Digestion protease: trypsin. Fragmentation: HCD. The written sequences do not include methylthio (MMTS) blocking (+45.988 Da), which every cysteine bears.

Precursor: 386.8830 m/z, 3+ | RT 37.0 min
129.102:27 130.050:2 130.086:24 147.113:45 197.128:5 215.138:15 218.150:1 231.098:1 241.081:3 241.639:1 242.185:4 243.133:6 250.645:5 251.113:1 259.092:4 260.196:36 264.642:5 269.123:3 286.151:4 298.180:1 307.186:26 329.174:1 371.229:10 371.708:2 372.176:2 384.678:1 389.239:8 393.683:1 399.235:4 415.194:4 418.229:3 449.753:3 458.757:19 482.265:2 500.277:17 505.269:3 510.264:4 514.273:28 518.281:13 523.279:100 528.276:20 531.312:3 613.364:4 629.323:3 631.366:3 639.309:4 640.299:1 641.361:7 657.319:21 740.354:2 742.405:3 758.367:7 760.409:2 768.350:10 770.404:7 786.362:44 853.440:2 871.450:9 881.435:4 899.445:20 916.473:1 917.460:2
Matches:
1) LERELEELK, confident, 99%
Modifications: none
Molecular formula: C50H87N13O18
Calculated monoisotopic mass: 1157.6292 Da
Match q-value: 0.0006
Protein: Coiled-coil domain-containing protein 157 (CCDC157, Q569K6)
Position in protein: 528-536
Precursor neutral mass: 1157.627 Da
Peak assignments:
129.102 27 y1-18
130.050 2 unassigned
130.086 24 y1-17
147.113 45 y1
197.128 5 unassigned
215.138 15 a2
218.150 1 unassigned
231.098 1 internal EE-28
241.081 3 internal EE-18
241.639 1 unassigned
242.185 4 y2-18
243.133 6 b2
250.645 5 unassigned
251.113 1 unassigned
259.092 4 internal EE
260.196 36 y2
264.642 5 b4^2
269.123 3 unassigned
286.151 4 internal ER
298.180 1 unassigned
307.186 26 unassigned
329.174 1 unassigned
371.229 10 y3-18
371.708 2 unassigned
372.176 2 internal ELE
384.678 1 unassigned
389.239 8 y3
393.683 1 unassigned
399.235 4 b3
415.194 4 internal ERE
418.229 3 unassigned
449.753 3 y7-18^2
458.757 19 y7^2
482.265 2 unassigned
500.277 17 unassigned
505.269 3 unassigned
510.264 4 b4-18
514.273 28 y8-18^2
518.281 13 y4
523.279 100 y8^2
528.276 20 b4
531.312 3 unassigned
613.364 4 a5
629.323 3 unassigned
631.366 3 y5
639.309 4 unassigned
640.299 1 unassigned
641.361 7 b5
657.319 21 unassigned
740.354 2 unassigned
742.405 3 a6
758.367 7 unassigned
760.409 2 y6
768.350 10 unassigned
770.404 7 b6
786.362 44 unassigned
853.440 2 unassigned
871.450 9 a7
881.435 4 b7-18
899.445 20 b7
916.473 1 unassigned
917.460 2 unassigned